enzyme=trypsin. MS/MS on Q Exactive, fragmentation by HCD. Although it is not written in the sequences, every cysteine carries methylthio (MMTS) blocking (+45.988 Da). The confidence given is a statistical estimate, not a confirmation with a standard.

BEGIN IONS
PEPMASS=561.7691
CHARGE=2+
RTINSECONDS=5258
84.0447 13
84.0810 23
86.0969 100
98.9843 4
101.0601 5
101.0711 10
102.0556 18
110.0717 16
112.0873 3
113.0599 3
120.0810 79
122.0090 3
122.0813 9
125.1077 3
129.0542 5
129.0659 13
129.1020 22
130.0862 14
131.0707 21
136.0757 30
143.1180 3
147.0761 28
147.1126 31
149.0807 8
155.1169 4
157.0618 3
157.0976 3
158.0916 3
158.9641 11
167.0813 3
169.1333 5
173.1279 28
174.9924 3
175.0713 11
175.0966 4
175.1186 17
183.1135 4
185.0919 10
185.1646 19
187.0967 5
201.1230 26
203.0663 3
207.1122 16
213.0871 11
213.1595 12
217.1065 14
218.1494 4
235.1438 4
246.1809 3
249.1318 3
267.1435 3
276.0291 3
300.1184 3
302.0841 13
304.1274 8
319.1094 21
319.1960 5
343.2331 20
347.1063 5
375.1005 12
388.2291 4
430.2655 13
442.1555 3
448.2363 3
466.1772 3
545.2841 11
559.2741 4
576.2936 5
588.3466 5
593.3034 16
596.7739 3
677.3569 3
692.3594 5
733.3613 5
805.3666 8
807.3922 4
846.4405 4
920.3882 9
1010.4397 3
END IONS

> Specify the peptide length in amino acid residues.
10 residues.

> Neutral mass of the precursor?
The neutral mass is 1121.524 Da, from (m/z − 1.00728) × 2.

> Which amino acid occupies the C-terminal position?
Lysine, i.e. K.

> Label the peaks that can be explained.
147.1126 = y1 | 246.1809 = y2 | 343.2331 = y3 | 430.2655 = y4 | 692.3594 = y6 | 807.3922 = y7 | 201.1230 = b2 | 129.1020 = y1-H2O | 130.0862 = y1-NH3 | 183.1135 = b2-H2O | 173.1279 = a2 | 300.1184 = DSP internal | 84.0810 = imm. K-NH3 | 86.0969 = imm. L/I | 120.0810 = imm. F

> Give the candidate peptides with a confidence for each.
LSDDFDSPVK
Estimated confidence: 99%
Runners-up: none in contention

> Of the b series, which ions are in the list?
b2.

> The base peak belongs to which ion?
m/z 86.0969 is due to imm. L/I, that is, the immonium ion of leucine or isoleucine.

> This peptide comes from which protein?
Remodeling and spacing factor 1 (RSF1, Q96T23), residues 391 to 400.

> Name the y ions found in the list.
y1, y2, y3, y4, y6 and y7.